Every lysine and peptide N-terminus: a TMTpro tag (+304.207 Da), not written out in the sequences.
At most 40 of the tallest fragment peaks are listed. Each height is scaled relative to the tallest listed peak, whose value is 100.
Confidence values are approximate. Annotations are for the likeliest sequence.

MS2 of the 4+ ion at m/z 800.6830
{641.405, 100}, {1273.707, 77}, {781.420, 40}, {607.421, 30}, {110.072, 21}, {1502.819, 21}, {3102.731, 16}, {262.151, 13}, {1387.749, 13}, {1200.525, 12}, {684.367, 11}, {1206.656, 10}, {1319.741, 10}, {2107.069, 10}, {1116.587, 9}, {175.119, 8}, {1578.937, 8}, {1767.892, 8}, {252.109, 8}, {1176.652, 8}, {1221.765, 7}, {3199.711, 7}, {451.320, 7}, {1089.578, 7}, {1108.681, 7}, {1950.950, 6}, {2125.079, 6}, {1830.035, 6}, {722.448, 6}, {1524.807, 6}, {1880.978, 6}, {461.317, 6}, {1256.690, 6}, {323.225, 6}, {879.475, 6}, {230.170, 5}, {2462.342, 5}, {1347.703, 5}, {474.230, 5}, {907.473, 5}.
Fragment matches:
immonium H 110.072
y1 175.119
internal HN 252.109
b1 461.317
y2 607.421
b3-H3PO4 641.405
y3 722.448
a5 879.475
b5 907.473
b7-H2O 1089.578
b8-H3PO4 1108.681
b17-H2O^2+ 1116.587
y7 1176.652
b8 1206.656
b9-H3PO4 1221.765
y8-NH3 1256.690
y8 1273.707
b9 1319.741
y9 1387.749
y10 1524.807
y12 1767.892
y13 1880.978
precursor 3199.711
Rank 1: RPT(+79.97)PASLVILNEHNPPEIDDKR
Probability: 98%
Could also be: nothing close
Chemical formula: C125[13C]14H230N35[15N]4O44P
Monoisotopic mass: 3198.7048 Da
Explained intensity: 67%
Backbone bonds with an ion: 12 of 21
From protein: Protein phosphatase 1 regulatory subunit 1C (PPP1R1C, Q8WVI7)
Position in protein: 32-53
Taxon: Homo sapiens
Order not fixed by the main ion series: P2-A5, S6-V8, N11-E12, P16-D19

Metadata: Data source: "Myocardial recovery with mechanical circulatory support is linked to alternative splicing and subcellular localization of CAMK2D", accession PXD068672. Source species: Homo sapiens. Sample details: material: left ventricular myocardium. Proteolysis was carried out with trypsin. The data come from Q Exactive HF-X. Fragment peaks have been charge-reduced to 1+ wherever their charge could be determined.